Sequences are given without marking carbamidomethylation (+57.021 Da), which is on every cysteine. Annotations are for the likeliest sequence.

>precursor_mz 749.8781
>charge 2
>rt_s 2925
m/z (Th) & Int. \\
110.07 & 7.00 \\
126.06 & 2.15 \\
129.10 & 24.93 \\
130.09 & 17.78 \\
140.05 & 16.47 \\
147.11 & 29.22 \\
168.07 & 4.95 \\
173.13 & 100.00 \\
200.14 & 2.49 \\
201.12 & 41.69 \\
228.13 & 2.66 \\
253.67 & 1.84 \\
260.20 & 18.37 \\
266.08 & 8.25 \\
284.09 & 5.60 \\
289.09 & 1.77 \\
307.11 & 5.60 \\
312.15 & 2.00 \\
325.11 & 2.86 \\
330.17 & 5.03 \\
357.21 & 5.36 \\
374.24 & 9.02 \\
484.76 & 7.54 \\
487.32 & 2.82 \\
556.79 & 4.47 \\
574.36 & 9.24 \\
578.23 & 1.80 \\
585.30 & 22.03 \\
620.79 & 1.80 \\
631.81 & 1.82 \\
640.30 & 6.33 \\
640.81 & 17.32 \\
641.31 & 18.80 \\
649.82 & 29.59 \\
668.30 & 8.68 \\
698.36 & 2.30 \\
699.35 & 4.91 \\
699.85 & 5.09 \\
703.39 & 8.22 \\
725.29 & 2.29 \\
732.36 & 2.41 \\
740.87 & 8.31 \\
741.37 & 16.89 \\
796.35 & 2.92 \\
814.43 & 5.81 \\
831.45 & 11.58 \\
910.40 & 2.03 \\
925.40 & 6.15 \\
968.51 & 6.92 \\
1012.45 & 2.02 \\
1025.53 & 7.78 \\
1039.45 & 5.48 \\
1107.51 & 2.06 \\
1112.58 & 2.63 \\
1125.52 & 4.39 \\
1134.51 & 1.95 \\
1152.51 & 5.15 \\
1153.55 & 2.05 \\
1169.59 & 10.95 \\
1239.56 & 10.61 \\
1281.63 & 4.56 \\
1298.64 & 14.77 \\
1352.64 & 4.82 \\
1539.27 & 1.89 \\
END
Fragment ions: imm H 110.07, y1-H2O 129.10, y1-NH3 130.09, y1 147.11, a2 173.13, internal-LN-CO 200.14, b2 201.12, internal-LN 228.13, y2 260.20, b3-H2O 312.15, b3 330.17, y3-NH3 357.21, y3 374.24, y8 2+ 484.76, y4 487.32, y10 2+ 556.79, y5 574.36, y11 2+ 585.30, a7 640.30, y12-H2O 2+ 640.81, y12-NH3 2+ 641.31, y12 2+ 649.82, b7 668.30, y13 2+ 699.35, y13 2+ isotope 699.85, y6 703.39, p-H2O 2+ 740.87, p-NH3 2+ 741.37, b8 796.35, y7-NH3 814.43, y7 831.45, b9 925.40, y8 968.51, b10 1012.45, y9 1025.53, b11-H2O 1107.51, y10 1112.58, b11 1125.52, y11 1169.59, b12 1239.56, y12 1298.64, b13 1352.64
Peptide matches:
1. TVEGSGHQESLNIK (prob. 99%)
PTMs: none
Formula: C62H103N19O24
Theoretical neutral mass: 1497.7423 Da
Error: -0.5 ppm
Explained intensity: 86%
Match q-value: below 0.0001
From protein: SH3 domain-containing protein (NEMVEDRAFT_v1g79346, A7RF47)
Taxon: Nematostella vectensis
Neutral mass: 1497.742 Da
Order not fixed by the main ion series: none

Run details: Organism of origin: Nematostella vectensis. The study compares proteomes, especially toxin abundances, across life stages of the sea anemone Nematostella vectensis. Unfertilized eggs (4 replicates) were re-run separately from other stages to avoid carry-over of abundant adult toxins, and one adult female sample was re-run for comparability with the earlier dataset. The proteins were cleaved with trypsin. Spectra from Q Exactive, fragmentation method HCD.